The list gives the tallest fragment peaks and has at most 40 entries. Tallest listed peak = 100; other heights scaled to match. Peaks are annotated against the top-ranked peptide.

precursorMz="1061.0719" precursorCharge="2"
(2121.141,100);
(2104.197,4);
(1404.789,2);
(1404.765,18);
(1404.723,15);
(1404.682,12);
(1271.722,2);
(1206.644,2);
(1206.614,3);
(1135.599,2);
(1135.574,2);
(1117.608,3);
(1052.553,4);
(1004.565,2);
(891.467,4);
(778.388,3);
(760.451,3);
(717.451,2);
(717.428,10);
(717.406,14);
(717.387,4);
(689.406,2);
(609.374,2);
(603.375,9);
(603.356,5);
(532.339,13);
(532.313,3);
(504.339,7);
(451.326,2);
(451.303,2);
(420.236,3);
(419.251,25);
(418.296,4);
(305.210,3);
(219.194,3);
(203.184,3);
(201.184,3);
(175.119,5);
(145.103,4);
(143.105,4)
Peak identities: y1 = 175.119, y7 = 778.388, y8 = 891.467, y9 = 1004.565, y10 = 1135.599, y11 = 1206.644, y13 = 1404.723, b1 = 419.251, b2 = 532.339, b3 = 603.375, b4 = 717.428, b8 = 1117.608, a2 = 504.339, precursor-NH3²⁺ = 1052.553, precursor = 2121.141
Best match: (itraq8)-NIANPTAMLLSASNMLR (very strong, 99%)
Elemental formula: C83[13C]7H157N26[15N]O27S2
Calculated monoisotopic mass: 2120.1389 Da
Bonds covered: 10 of 16
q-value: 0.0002
From protein: Isocitrate dehydrogenase [NAD] subunit, mitochondrial (IDH3B, A0ABI7Z059)
Precursor neutral mass: 2120.129 Da

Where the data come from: Source species: Felis catus. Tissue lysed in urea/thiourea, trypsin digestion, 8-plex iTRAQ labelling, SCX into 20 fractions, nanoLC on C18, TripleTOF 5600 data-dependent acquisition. The sample: time: 7 days post-infection. The enzyme used for digestion was trypsin. Tandem mass spectra were obtained on TripleTOF 5600.